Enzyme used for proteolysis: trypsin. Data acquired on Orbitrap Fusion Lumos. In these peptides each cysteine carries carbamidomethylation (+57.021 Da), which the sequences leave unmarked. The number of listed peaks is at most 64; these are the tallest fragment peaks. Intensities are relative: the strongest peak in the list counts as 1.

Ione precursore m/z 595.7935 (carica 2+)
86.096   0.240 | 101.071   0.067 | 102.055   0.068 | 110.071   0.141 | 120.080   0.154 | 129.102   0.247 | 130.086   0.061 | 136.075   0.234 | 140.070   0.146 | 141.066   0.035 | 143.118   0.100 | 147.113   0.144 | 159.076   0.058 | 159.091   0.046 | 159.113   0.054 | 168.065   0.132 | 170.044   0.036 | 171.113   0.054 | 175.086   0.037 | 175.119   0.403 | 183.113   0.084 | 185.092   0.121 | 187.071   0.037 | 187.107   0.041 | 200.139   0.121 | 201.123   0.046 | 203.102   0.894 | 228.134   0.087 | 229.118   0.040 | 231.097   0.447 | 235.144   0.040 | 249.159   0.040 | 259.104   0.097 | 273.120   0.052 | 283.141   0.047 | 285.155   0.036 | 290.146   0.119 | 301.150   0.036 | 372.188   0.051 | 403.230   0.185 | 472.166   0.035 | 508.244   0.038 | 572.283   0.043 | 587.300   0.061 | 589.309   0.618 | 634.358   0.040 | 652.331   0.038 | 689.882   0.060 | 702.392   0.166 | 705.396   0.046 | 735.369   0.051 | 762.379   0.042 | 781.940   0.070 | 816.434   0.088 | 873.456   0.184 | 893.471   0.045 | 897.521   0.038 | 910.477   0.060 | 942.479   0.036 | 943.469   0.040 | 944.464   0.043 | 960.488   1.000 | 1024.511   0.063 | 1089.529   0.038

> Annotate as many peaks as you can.
y1+ +R = 175.119, y2+ +D = 290.146, y3+ +L = 403.230, y4+ +W = 589.309, y5+ +I = 702.392, y6+ +N = 816.434, y7+ +G = 873.456, y8+ +S = 960.488, y9+ +E = 1089.529, b2+ +TE = 231.097, y2-NH3+ = 273.120, y4-NH3+ = 572.283, y8-H2O+ = 942.479, y8-NH3+ = 943.469, b5-NH3+ = 472.166, a2+ = 203.102, internal NI-CO = 200.139, internal LD-CO = 201.123, internal NI = 228.134, internal LD = 229.118, internal SGN = 259.104, internal GNI = 285.155, internal SGNI = 372.188, imm L/I = 86.096, imm E = 102.055, imm W = 159.091, y8-NH3+ 13C = 944.464

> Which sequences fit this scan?
TESGNIWLDR
Confidence: 99%

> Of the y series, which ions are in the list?
y1, y2, y3, y4, y5, y6, y7, y8 and y9.

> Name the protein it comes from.
Tyrosine--tRNA ligase (tyrS, A0A2D3LHY2), residues 239 to 248.

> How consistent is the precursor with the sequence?
The m/z calculates to 595.7937, so the error is -0.3 ppm.